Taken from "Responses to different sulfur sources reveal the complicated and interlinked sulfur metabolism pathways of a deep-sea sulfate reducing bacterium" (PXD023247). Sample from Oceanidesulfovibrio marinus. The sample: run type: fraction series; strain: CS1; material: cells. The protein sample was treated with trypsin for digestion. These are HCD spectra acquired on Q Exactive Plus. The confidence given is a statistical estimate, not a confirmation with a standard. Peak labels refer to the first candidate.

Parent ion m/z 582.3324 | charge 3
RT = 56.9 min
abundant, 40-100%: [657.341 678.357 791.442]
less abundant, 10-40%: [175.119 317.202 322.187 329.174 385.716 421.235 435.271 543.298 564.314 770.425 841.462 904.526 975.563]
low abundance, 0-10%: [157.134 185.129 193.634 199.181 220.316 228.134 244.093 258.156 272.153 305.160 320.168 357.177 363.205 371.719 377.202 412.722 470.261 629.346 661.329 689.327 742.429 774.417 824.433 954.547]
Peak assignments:
- y1 +R, 175.119
- y2 +F, 322.187
- y3 +I, 435.271
- y4 +E, 564.314
- y5 +N, 678.357
- y6 +L, 791.442
- y7 +L, 904.526
- y8 +A, 975.563
- b1 +[+229.1629]-S, 317.202
- b3 +PE, 543.298
- b4 +N, 657.341
- b5 +L, 770.425
- b6 +A, 841.462
- b7 +L, 954.547
- y2-NH3, 305.160
- y5-NH3, 661.329
- y6-NH3, 774.417
- b6-NH3, 824.433
- a4, 629.346
- a5, 742.429
- internal-LA-CO, 157.134
- internal-LA, 185.129
- internal-NL, 228.134
- internal-EN, 244.093
- internal-ENL, 357.177
- internal-LLNE, 470.261
ID: [+229.1629]-SPENLALLNEIFR [confident]
Monoisotopic mass: 1743.9722 Da
Precursor error: +1.8 ppm
Intensity explained: 81%
Bonds covered: 11 of 12
Source protein: Chemotaxis protein CheA (E8L03_05850, A0ABX6ND03)
Residues: 35-47
Taxon: Oceanidesulfovibrio marinus
Measured neutral mass: 1743.975 Da